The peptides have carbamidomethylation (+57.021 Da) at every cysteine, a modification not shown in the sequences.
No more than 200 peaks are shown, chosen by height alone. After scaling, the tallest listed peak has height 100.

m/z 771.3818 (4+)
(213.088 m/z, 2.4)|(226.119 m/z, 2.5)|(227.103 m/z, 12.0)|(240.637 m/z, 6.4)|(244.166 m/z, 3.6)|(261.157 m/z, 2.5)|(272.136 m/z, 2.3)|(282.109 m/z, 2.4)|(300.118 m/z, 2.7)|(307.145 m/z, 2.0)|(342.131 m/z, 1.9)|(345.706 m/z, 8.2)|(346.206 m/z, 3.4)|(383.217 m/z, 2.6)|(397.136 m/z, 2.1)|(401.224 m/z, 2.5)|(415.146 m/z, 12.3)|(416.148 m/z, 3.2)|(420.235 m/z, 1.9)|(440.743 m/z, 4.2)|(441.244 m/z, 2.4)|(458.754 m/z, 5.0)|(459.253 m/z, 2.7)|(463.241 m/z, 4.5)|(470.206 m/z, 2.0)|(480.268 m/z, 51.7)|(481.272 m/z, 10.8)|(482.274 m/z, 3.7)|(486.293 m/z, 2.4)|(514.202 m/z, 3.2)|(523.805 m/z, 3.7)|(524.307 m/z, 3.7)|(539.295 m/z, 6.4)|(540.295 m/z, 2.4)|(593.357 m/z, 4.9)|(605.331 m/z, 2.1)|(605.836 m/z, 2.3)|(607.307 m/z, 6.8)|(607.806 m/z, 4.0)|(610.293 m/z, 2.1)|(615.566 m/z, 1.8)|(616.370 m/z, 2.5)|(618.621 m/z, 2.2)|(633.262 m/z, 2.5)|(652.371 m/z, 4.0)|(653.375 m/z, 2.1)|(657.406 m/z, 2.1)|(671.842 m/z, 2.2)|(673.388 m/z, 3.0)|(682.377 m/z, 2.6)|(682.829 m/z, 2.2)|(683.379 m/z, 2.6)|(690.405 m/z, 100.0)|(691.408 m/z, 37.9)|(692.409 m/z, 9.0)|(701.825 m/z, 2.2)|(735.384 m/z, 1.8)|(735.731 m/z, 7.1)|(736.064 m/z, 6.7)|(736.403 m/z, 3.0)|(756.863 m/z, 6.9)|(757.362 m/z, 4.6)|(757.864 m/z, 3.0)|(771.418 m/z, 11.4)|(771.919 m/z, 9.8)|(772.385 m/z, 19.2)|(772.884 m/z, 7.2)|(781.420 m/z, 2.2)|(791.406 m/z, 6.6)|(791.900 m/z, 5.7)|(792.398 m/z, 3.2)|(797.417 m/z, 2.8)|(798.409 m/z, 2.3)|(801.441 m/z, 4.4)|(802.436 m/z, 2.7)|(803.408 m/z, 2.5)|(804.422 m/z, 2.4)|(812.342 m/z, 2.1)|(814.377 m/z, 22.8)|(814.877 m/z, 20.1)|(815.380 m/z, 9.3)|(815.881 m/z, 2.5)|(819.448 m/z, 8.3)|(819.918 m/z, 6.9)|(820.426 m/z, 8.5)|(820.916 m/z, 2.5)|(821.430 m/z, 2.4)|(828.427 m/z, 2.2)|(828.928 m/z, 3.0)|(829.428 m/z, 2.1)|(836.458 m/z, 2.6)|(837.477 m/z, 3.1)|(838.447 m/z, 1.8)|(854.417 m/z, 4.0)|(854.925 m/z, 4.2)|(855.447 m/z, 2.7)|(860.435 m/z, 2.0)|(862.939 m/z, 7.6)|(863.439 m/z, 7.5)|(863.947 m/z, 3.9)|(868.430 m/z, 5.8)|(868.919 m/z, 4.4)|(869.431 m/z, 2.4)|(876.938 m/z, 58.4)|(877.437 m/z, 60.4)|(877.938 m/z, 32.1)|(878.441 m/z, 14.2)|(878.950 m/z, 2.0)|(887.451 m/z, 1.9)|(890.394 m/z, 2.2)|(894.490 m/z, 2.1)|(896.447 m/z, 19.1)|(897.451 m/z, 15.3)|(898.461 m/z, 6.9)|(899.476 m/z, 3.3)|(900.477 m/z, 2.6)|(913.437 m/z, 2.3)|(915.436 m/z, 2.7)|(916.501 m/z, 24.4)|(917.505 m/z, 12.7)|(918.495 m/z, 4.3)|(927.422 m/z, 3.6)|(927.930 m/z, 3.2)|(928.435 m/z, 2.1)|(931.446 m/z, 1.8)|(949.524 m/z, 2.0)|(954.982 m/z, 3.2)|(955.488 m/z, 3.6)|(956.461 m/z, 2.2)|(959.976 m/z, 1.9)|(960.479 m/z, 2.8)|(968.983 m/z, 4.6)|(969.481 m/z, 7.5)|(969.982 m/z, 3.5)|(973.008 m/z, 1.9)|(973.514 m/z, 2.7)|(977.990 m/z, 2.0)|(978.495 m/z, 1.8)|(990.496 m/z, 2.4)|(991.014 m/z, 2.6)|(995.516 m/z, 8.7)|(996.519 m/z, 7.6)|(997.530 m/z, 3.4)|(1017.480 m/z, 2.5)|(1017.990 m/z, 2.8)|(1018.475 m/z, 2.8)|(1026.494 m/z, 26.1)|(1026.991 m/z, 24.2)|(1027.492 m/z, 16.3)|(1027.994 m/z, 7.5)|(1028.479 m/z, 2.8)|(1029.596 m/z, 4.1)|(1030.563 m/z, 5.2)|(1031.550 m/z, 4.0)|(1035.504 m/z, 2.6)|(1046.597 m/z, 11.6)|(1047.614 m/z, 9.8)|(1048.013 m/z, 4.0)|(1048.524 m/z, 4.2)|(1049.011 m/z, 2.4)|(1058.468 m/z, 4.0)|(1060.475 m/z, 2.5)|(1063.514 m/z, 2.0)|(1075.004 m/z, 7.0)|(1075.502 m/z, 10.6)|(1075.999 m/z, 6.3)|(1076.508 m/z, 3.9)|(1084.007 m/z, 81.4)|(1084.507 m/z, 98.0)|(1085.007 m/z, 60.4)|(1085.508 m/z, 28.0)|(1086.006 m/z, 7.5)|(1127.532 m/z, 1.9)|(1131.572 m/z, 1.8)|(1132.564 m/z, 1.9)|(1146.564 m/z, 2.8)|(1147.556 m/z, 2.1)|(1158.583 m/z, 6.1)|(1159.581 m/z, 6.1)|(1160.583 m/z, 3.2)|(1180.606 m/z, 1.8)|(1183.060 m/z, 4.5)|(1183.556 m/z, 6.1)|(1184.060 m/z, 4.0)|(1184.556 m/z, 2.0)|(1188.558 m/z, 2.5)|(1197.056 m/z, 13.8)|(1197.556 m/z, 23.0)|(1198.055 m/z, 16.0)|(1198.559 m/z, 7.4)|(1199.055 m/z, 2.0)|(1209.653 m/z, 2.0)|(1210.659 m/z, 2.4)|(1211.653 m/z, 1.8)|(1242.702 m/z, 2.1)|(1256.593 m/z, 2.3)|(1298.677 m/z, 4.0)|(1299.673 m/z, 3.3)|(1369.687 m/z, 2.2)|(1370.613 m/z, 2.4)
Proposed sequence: (pyro)-QLSIDTRPFRPASEGNPSDDPEPLPAHR
Chance of being right: 90%
Modified residues: cyclisation to pyroglutamate on the N-terminus
Chemical formula: C133H204N40O45
Mass error: +2.5 ppm
Bond coverage: 12 of 27
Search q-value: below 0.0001
Precursor neutral mass: 3081.498 Da
Order taken from the database: Q1-R7, P8-E14, P17-S18, A26-R28
Peak identities:
213.088,int(DP)
227.103,int(PE)
240.637,y4^2
282.109,int(PSD-H2O)
300.118,int(PSD)
342.131,int(DPE)
345.706,y6^2
346.206,y6^2+i
383.217,y3
401.224,y7-H2O^2
415.146,int(PSDD)
416.148,int(PSDD)+i
458.754,y8^2
459.253,y8^2+i
463.241,y4-NH3
480.268,y4
481.272,y4+i
482.274,y4+2i
593.357,y5
605.331,int(PEPLPA)
690.405,y6
691.408,y6+i
692.409,y6+2i
791.406,b14^2
797.417,b7
801.441,y7-H2O
819.448,y7
819.918,b15^2
820.426,b15^2+i
876.938,b16^2
877.437,b16^2+i
877.938,b16^2+2i
878.441,b16^2+3i
899.476,y8-NH3
900.477,y8-NH3+i
916.501,y8
917.505,y8+i
959.976,b18-H2O^2
960.479,b18-H2O^2+i
968.983,b18^2
969.481,b18^2+i
969.982,b18^2+2i
1017.480,b19-H2O^2
1017.990,b19-H2O^2+i
1026.494,b19^2
1026.991,b19^2+i
1027.492,b19^2+2i
1027.994,b19^2+3i
1075.004,b20-H2O^2
1075.502,b20-NH3^2
1075.999,b20-NH3^2+i
1076.508,b20-NH3^2+2i
1084.007,b20^2
1084.507,b20^2+i
1085.007,b20^2+2i
1085.508,b20^2+3i
1146.564,y10
1180.606,b10-NH3
1197.056,b22^2
1197.556,b22^2+i
1198.055,b22^2+2i
1198.559,b22^2+3i

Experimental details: The biological material was derived from Homo sapiens. Sample details: strain: HEK293T; material: cells; treatment: paclitaxel (mitotic arrest); time: mitosis; medium: DMEM with 10% fetal bovine serum; extract: anti-FLAG immunoprecipitation, in-gel digest. Proteins were subjected to digestion with trypsin. Spectra were acquired by HCD fragmentation; the instrument was Q Exactive HF.